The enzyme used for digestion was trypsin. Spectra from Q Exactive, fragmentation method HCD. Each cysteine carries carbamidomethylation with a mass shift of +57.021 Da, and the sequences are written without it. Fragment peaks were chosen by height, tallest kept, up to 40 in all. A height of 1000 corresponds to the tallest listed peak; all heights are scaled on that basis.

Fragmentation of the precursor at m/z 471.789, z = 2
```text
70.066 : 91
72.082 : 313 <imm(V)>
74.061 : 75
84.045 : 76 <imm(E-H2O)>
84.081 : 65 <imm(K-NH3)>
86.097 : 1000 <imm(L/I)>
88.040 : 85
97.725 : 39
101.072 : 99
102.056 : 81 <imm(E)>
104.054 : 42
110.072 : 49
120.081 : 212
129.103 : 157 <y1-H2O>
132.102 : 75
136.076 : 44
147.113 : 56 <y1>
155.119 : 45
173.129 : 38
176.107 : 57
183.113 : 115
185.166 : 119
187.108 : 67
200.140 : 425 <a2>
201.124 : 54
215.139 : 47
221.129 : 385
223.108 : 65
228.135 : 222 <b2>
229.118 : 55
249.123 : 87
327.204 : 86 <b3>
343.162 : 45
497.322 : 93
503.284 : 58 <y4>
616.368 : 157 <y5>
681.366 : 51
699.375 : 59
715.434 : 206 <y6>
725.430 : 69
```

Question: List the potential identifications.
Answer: NLVLNLEK
Match probability: 0.95

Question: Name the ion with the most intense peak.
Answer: You are looking at imm(L/I) at m/z 86.097, which corresponds to the immonium ion of leucine or isoleucine.

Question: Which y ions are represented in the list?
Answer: y1, y4, y5 and y6.

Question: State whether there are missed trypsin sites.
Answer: The peptide contains none.